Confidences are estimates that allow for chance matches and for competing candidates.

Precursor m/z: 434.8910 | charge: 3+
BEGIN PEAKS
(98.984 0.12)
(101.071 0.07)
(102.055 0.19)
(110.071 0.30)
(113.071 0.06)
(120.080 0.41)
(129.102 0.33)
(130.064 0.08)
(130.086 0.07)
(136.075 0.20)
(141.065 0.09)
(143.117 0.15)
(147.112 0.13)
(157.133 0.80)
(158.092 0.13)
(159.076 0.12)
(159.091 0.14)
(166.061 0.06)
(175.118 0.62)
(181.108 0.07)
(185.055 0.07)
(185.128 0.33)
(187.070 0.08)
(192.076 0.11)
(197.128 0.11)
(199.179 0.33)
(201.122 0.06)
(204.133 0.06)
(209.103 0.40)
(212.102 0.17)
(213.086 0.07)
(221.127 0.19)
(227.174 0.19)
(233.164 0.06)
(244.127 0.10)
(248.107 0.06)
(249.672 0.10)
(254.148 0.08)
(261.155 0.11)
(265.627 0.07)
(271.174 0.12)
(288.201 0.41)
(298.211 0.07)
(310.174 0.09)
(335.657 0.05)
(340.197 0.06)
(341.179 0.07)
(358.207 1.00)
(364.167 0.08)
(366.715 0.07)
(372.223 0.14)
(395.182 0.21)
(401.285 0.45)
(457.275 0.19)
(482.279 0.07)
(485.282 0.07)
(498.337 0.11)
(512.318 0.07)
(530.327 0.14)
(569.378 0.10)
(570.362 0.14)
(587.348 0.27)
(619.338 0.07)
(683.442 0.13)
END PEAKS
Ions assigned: [(175.118, "y1 +R"), (288.201, "y2 +L"), (401.285, "y3 +I"), (530.327, "y4 +E"), (587.348, "y5 +G"), (209.103, "b2 +AH"), (395.182, "b3 +W"), (158.092, "y1-NH3"), (271.174, "y2-NH3"), (512.318, "y4-H2O"), (181.108, "a2"), (102.055, "Imm-E"), (110.071, "Imm-H"), (136.075, "Imm-Y"), (159.091, "Imm-W")]
Match: AHWYGTGEILR
Estimated confidence: confident, 99%
Modified residues: none | Calculated monoisotopic mass: 1301.6517 Da | Precursor mass error: -0.4 ppm | Cleavages seen: 7 of 10 | Taxon: Phaeodactylum tricornutum | Precursor neutral mass: 1301.651 Da
Probably co-isolated: AIILVPNK, 2+, precursor 434.29. Ions: y1 147.112, b2 185.128, y2 261.155, b3 298.211, y3 358.207, y4 457.275, y5 570.362, y6 683.442

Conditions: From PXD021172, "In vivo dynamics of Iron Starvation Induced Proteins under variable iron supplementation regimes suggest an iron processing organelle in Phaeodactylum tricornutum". Source species: Phaeodactylum tricornutum. Conditions of this sample: material: cells. Proteins were proteolysed with trypsin. These spectra were measured on Q Exactive Plus.